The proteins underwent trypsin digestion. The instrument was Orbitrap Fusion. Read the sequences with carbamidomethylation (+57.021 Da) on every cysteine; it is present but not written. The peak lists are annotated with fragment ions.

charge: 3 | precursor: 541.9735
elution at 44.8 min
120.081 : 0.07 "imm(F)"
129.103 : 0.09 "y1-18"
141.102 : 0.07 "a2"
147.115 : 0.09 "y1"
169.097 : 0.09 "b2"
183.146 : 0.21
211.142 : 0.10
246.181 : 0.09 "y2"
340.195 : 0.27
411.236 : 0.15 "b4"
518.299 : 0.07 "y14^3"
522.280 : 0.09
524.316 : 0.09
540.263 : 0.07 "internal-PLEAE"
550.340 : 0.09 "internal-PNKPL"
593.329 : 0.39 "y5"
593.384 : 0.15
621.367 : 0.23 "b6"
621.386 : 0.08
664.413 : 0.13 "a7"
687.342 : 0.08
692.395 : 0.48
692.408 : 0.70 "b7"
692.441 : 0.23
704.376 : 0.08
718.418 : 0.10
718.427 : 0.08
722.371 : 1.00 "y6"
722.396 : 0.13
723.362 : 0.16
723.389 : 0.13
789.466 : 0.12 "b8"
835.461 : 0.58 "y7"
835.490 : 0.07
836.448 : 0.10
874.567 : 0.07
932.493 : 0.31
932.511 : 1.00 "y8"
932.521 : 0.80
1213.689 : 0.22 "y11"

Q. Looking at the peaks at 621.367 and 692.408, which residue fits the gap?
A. The gap amounts to 71.041; the matching residue is alanine (A) at residue mass 71.037.

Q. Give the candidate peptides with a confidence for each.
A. APNKPLAPLEAEFVK
ID confidence: very strong